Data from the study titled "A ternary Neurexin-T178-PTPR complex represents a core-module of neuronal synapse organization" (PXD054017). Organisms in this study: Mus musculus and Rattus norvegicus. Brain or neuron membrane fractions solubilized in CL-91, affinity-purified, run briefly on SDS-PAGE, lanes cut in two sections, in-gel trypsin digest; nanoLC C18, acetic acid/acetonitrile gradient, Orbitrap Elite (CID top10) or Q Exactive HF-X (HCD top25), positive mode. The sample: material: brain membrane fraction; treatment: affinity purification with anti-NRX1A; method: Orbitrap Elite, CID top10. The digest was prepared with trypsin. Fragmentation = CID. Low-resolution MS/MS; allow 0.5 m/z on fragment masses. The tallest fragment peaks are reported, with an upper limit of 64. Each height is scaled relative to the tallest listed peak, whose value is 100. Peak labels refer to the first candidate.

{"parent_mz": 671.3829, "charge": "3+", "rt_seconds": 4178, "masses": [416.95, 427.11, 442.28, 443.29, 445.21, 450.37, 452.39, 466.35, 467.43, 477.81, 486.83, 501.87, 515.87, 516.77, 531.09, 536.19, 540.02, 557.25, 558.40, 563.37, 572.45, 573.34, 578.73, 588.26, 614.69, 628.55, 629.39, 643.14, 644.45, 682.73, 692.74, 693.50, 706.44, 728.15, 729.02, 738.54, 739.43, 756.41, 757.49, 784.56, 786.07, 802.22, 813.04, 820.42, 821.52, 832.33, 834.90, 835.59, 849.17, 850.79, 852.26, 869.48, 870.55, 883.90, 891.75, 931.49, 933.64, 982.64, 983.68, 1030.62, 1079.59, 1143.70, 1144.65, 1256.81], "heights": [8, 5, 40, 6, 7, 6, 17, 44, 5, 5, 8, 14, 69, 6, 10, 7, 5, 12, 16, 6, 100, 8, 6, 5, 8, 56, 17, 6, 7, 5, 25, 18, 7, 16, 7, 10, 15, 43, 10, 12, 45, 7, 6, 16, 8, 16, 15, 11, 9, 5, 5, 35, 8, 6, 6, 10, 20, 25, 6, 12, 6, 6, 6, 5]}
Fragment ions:
442.28,y4
557.25,y5
628.55,y6
756.41,y7
869.48,y8
982.64,y9
728.15,y13++
784.56,y14++
891.75,y16++
445.21,b4
558.40,b5
832.33,b7
931.49,b8
466.35,b8++
1030.62,b9
515.87,b9++
1143.70,b10
572.45,b10++
1256.81,b11
692.74,b12++
786.07,b14++
883.90,b16++
933.64,b17++
738.54,y7-H2O
739.43,y7-NH3
427.11,b4-H2O
834.90,y15++ or b15++
443.29,y4 M+1
629.39,y6 M+1
757.49,y7 M+1
870.55,y8 M+1
983.68,y9 M+1
What it could be:
- (+27.99)-MALTLHHVVLLQADPVVK 0.85
Elemental formula: C92H154N24O24S; Monoisotopic mass: 2011.1289 Da; Bonds covered: 13 of 17; Measured neutral mass: 2011.127 Da; Order not shown by the fragments: M1-A2, L3-T4, P15-V16